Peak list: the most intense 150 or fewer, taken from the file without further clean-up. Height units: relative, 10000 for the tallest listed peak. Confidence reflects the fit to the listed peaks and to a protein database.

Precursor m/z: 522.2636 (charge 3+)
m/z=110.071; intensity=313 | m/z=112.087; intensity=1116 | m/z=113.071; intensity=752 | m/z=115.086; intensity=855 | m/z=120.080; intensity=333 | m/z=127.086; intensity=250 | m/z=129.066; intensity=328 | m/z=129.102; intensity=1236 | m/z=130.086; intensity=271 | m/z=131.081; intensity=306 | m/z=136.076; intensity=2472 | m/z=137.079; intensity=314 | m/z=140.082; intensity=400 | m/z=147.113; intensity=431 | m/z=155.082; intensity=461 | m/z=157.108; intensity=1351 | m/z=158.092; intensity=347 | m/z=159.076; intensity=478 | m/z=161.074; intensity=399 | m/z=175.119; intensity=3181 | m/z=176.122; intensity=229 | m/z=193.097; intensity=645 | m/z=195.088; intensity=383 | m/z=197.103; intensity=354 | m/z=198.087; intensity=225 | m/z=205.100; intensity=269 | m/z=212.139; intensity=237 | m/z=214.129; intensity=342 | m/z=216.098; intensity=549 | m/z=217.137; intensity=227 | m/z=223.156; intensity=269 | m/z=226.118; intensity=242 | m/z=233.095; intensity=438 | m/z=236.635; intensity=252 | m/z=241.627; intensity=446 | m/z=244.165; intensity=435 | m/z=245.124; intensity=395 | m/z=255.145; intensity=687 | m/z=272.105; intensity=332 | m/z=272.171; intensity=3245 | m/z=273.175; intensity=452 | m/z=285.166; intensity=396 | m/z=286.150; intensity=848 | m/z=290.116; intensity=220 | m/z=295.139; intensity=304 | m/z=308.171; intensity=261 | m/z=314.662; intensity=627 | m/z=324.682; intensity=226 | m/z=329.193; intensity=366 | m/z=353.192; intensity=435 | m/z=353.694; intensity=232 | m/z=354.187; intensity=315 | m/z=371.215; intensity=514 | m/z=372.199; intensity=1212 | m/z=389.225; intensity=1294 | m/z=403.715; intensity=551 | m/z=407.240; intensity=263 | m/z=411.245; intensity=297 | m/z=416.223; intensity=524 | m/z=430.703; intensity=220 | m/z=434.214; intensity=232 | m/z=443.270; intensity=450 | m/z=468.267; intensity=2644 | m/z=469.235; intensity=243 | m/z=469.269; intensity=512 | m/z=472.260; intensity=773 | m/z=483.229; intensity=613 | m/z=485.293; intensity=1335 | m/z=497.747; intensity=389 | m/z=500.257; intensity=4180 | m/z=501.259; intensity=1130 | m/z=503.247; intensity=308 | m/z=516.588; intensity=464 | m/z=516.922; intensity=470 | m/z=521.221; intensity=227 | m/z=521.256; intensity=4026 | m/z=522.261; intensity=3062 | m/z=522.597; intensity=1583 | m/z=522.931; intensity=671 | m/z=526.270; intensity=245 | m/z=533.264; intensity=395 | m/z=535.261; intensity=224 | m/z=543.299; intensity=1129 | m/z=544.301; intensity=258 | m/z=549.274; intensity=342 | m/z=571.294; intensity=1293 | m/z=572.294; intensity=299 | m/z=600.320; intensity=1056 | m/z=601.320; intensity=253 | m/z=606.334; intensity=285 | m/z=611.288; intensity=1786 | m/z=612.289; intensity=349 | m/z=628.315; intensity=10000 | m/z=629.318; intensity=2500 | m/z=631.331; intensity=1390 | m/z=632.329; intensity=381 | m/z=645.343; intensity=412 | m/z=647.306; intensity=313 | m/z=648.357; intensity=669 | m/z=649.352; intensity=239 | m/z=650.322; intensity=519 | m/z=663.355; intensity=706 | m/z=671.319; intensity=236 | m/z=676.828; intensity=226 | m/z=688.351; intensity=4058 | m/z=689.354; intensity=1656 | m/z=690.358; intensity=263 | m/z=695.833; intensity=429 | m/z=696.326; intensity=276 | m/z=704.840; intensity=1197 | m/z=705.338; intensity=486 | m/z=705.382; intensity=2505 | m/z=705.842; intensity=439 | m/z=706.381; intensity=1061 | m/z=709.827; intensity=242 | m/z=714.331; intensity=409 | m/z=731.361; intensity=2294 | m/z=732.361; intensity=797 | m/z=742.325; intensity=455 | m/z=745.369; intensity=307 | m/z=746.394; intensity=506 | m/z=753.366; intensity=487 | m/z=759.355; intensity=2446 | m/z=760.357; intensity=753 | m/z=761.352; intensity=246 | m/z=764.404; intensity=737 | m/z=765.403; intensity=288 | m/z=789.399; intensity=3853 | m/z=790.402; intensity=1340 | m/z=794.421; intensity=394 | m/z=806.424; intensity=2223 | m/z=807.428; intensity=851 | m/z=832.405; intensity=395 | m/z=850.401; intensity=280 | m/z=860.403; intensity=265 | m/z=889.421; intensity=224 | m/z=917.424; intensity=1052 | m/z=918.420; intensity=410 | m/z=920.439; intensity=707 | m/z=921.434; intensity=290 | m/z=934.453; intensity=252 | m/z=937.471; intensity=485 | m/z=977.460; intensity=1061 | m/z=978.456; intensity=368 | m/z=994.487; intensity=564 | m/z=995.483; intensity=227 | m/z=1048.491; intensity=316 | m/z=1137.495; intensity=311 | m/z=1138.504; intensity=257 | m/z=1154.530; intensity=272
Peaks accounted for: 175.12 y1 | 272.17 y2 | 485.29 y4 | 648.36 y5 | 324.68 y5^2+ | 705.38 y6 | 353.19 y6^2+ | 806.42 y7 | 403.72 y7^2+ | 937.47 y8 | 469.24 y8^2+ | 994.49 y9 | 497.75 y9^2+ | 533.26 y10^2+ | 704.84 y14^2+ | 214.13 b2 | 285.17 b3 | 372.20 b4 | 500.26 b5 | 571.29 b6 | 286.15 b6^2+ | 628.32 b7 | 314.66 b7^2+ | 759.36 b8 | 860.40 b9 | 430.70 b9^2+ | 917.42 b10 | 647.31 b13^2+ | 695.83 b14^2+ | 157.11 y1-H2O | 158.09 y1-NH3 | 255.15 y2-NH3 | 411.25 y3-NH3 | 468.27 y4-NH3 | 631.33 y5-NH3 | 688.35 y6-NH3 | 789.40 y7-NH3 | 920.44 y8-NH3 | 977.46 y9-NH3 | 1048.49 y10-NH3 | 696.33 y14-NH3^2+ | 197.10 b2-NH3 | 354.19 b4-H2O | 483.23 b5-NH3 | 241.63 b5-H2O^2+ | 611.29 b7-NH3 | 742.33 b8-NH3 | 472.26 a5 | 543.30 a6 | 600.32 a7 | 731.36 a8 | 832.41 a9 | 516.59 prec-NH3^3+ | 522.26 prec^3+ | 129.07 internal GA | 131.08 internal AS-CO | 159.08 internal AS | 198.09 internal SQ-H2O | 205.10 internal MT-CO | 216.10 internal SQ | 233.10 internal MT | 272.11 internal GMT-H2O | 290.12 internal GMT | 434.21 internal GYGR | 112.09 immonium R-NH3 | 136.08 immonium Y | 137.08 immonium Y isotope | 176.12 y1 isotope | 273.18 y2 isotope | 353.69 y6^2+ isotope | 469.27 y4-NH3 isotope | 501.26 b5 isotope | 516.92 prec-NH3^3+ isotope | 522.60 prec^3+ isotope | 522.93 prec^3+ 2nd isotope | 544.30 a6 isotope | 572.29 b6 isotope | 601.32 a7 isotope | 612.29 b7-NH3 isotope | 629.32 b7 isotope | 632.33 y5-NH3 isotope | 689.35 y6-NH3 isotope | 690.36 y6-NH3 2nd isotope | 705.34 y14^2+ isotope | 705.84 y14^2+ 2nd isotope | 706.38 y6 isotope | 732.36 a8 isotope | 760.36 b8 isotope | 790.40 y7-NH3 isotope | 807.43 y7 isotope | 918.42 b10 isotope | 978.46 y9-NH3 isotope | 995.48 y9 isotope
Peptide: RGASQAGMTGYGRPR
Posterior probability: 99%
Mods: none | Formula: C63H105N25O20S | Calculated monoisotopic mass: 1563.7688 Da | Share of listed intensity explained: 79% | Protein match: Transgelin (TAGLN, Q01995) | Organism: Homo sapiens | Residues the ladder does not order: G12-R13

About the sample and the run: The biological material was derived from Homo sapiens. Conditions of this sample: clinical group: histologically normal; time: adult; material: rectum; extract: basic reversed-phase peptide fractionation; method: basic reversed-phase fractionation, LTQ Orbitrap Elite; fraction: 06. Fragmentation | HCD.